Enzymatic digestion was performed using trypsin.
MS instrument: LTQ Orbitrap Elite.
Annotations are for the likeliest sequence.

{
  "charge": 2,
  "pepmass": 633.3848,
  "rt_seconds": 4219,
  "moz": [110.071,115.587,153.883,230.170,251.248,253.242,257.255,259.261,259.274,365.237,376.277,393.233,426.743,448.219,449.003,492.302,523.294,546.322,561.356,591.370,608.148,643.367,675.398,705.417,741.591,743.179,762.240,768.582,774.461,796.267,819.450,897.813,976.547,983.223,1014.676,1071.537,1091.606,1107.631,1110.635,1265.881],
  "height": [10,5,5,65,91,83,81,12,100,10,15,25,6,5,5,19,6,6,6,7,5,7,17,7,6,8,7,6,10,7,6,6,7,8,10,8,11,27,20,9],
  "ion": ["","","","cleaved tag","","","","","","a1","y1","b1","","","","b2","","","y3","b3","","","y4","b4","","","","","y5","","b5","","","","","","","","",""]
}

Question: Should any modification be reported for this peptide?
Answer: Yes, record a TMT 6/10/11-plex tag on the N-terminus and a TMT 6/10/11-plex tag on K7.

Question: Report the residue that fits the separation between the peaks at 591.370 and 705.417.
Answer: The gap amounts to 114.047; the matching residue is asparagine (N) at residue mass 114.043.

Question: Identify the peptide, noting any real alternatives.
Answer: [TMT6plex]-YVVNNAK[TMT6plex]
ID confidence: 99%

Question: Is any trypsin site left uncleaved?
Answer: It has none.